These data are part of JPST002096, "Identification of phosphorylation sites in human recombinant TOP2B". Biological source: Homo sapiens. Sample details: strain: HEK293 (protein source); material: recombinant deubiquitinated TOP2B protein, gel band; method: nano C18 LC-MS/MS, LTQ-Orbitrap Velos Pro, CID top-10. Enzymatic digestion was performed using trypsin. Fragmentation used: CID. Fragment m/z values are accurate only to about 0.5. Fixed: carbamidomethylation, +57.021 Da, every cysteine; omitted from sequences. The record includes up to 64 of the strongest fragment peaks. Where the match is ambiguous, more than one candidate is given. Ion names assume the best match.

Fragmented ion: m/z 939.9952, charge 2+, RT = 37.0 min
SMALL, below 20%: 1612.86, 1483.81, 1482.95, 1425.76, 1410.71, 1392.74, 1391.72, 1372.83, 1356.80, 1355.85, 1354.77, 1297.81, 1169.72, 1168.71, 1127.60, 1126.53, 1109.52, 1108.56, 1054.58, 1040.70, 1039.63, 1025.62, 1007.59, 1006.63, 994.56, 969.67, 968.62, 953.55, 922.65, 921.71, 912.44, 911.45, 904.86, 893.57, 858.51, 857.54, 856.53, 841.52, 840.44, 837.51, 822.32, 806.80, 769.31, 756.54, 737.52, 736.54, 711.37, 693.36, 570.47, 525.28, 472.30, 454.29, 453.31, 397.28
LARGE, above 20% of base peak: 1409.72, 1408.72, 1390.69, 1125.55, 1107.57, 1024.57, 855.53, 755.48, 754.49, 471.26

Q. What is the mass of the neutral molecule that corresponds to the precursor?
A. The value is 1877.976 Da, the product of (m/z − 1.00728) and 2.

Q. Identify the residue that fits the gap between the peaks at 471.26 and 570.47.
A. Here the gap is 99.21, a match for valine (V) with its residue mass of 99.07.

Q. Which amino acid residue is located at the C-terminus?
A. Lysine, i.e. K.

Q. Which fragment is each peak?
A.
471.26: y4
570.47: y5 +V
754.49: y7 +PS
855.53: y8 +T
968.62: y9 +L
1039.63: y10 +A
1168.71: y11 +E
1297.81: y12 +E
1354.77: y13 +G
1425.76: y14 +A
1482.95: y15 +G
397.28: b4
525.28: b6 +GA
711.37: b8 +GE
840.44: b9 +E
911.45: b10 +A
1024.57: b11 +L
1125.55: b12 +T
1408.72: b15 +PSV
453.31: y4-H2O
736.54: y7-H2O
737.52: y7-NH3
837.51: y8-H2O
693.36: b8-H2O
822.32: b9-H2O
893.57: b10-H2O
1006.63: b11-H2O
1107.57: b12-H2O
1390.69: b15-H2O
472.30: y4 iso1
755.48: y7 iso1
841.52: b9 iso1
856.53: y8 iso1
912.44: b10 iso1
969.67: y9 iso1
1007.59: b11-H2O iso1
1025.62: b11 iso1
1040.70: y10 iso1
1108.56: b12-H2O iso1
1126.53: b12 iso1
1169.72: y11 iso1
1355.85: y13 iso1
1391.72: b15-H2O iso1
1409.72: b15 iso1
1483.81: y15 iso1

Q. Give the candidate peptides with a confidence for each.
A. APVEGAGEEALTPSVPINK
Est. probability: 99%
Alternative assignments: none found